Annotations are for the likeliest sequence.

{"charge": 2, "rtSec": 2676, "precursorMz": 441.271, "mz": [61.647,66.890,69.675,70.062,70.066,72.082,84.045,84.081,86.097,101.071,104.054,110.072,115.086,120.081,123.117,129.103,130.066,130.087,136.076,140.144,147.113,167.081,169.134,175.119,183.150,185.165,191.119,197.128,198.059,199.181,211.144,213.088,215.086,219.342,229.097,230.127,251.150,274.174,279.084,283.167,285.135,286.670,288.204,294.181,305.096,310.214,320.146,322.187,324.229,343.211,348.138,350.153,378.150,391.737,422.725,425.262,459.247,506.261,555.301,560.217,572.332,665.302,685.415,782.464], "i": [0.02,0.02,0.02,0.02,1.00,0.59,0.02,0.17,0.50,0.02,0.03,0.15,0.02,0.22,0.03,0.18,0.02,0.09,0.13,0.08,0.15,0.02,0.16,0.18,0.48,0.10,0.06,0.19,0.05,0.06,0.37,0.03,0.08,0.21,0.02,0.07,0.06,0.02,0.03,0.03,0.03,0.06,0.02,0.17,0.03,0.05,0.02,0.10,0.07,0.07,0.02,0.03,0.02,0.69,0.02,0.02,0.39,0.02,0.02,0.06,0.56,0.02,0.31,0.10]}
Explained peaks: {"Imm-P": 70.066, "y6++": 391.737, "Imm-V": 72.082, "y4+": 572.332, "Imm-L/I": 86.097, "internal PL-CO": 183.150, "y3+": 459.247, "internal PL": 211.144, "y5+": 685.415, "Imm-F": 120.081, "b2+": 197.128, "y1+": 175.119, "a2+": 169.134, "Imm-H": 110.072, "y2+": 322.187, "y6+": 782.464, "internal PLI": 324.229, "y5++": 343.211, "y4++": 286.670, "internal IH": 251.150, "b3+": 310.214, "internal HF": 285.135, "y4-NH3+": 555.301}
Ranking:
1. VPLIHFR - almost certain
Mods: none
Molecular formula: C43H68N12O8
Calculated mass: 880.5283 Da
Intensity explained: 74%
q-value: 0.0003
Precursor neutral mass: 880.527 Da
Residues the ladder does not order: none

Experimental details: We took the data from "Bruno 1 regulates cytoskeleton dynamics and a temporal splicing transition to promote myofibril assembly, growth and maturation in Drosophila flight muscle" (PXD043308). In terms of species, the sample is from Drosophila melanogaster. The sample: material: flight muscle. Digestion protease: trypsin. Fragmentation was carried out by HCD, with Q Exactive HF as the instrument.